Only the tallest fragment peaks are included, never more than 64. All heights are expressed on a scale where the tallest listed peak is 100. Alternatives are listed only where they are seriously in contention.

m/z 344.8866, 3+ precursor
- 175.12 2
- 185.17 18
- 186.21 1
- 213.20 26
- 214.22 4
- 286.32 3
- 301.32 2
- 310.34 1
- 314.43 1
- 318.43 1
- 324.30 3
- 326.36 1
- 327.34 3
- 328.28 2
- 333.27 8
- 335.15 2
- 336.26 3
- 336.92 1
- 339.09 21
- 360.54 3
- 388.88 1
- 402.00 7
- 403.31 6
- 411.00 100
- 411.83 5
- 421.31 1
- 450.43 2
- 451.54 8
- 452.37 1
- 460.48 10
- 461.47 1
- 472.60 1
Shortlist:
* QALIFSILK, probability 85%
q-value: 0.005; Precursor neutral mass: 1031.638 Da; Residues whose order the peaks leave open: Q1-F5, S6-K9
What each peak is: y4 = 460.48; precursor-18(3+) = 339.09; y4 iso1 = 461.47

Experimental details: Species in the dataset: Bathymodiolus thermophilus and Bathymodiolus azoricus. Sample details: material: gill tissue. Digestion enzyme: trypsin. Fragments were measured at unit resolution, so match them within 0.5 m/z.